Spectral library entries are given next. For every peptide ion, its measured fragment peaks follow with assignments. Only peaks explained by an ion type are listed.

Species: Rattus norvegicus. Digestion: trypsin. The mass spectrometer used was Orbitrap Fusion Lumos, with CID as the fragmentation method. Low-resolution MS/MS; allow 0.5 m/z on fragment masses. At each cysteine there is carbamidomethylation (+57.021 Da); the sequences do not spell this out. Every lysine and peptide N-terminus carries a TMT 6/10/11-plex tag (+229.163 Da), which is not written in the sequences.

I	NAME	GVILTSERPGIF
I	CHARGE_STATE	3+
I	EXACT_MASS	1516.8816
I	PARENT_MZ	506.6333
"peak_mz","int","label"
"166.1","81","y1"
"357.3","97","b5(2+)"
"391.9","150","b6-18(2+)"
"403.4","67","y7(2+)"
"433.2","291","y4"
"434.3","78","y4+i"
"453.9","165","y8(2+)"
"499.3","63","b3"
"500.7","871","precursor-18(3+)"
"543.3","654","b8(2+)"
"589.3","70","y5"
"612.4","121","b4"
"613.4","31","b4+i"
"620.5","33","b10(2+)"
"677.1","1000","b11(2+)"
"713.4","32","b5"
"718.3","98","y6"
"719.3","32","y6+i"
"805.4","93","y7"
"906.4","41","y8"
$$$$
Confidence: very high

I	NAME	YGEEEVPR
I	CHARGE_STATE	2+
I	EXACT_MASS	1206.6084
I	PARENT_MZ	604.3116
"peak_mz","int","label"
"255.2","166","y2-17"
"272.1","113","y2"
"371.2","488","y3"
"393.2","88","b1"
"450.2","70","b2"
"500.3","328","y4"
"579.3","355","b3"
"580.3","72","b3+i"
"595.3","549","precursor-18(2+)"
"629.3","231","y5"
"708.3","360","b4"
"809.3","131","a5"
"815.4","208","y7"
"837.3","1000","b5"
"908.4","84","a6"
"936.4","627","b6"
"1033.5","113","b7"
$$$$
Confidence: very high